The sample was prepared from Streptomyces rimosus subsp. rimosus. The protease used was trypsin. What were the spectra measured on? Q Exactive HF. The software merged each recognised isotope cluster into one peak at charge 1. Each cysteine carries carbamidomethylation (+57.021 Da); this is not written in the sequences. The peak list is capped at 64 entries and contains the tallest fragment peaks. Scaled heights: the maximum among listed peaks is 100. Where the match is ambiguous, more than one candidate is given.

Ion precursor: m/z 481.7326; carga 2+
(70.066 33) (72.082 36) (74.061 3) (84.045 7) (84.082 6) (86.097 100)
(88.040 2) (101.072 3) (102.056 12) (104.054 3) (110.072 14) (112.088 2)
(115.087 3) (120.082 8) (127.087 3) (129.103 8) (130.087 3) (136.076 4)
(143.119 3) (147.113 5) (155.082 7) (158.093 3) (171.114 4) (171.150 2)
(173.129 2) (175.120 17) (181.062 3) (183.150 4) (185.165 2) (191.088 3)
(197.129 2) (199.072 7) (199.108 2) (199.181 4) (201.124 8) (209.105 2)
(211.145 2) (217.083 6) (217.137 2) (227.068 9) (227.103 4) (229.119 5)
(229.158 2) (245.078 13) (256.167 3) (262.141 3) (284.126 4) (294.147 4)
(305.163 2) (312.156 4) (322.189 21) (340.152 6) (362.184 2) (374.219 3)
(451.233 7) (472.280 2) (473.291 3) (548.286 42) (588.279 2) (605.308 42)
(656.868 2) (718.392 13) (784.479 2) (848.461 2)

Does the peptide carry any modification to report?
No, none to report.

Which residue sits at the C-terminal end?
That is arginine (R).

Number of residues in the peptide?
8 residues in total.

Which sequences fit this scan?
EDLGPEFR
Estimated confidence: confident
Next best: n/a

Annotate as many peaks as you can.
L/I immonium 86.097 | y4 548.286 | y5 605.308 | P immonium 70.066 | y2 322.189 | y1 175.120 | b2 245.078 | y6 718.392 | a1 102.056 | b2-H2O 227.068 | F immonium 120.082 | DL-CO internal 201.124 | GP internal 155.082 | E-H2O immonium 84.045 | y3 451.233 | a2 217.083 | b3-H2O 340.152 | DL internal 229.119 | PE internal 227.103 | LG internal 171.114 | GPE internal 284.126 | GP-CO internal 127.087 | LG-CO internal 143.119 | y1-NH3 158.093 | R-NH3 immonium 112.088 | PE-CO internal 199.108 | D immonium 88.040 | y5-NH3 588.279 | y2-NH3 305.163

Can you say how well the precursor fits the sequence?
m/z calculated: 481.7325. Resulting error: +0.1 ppm.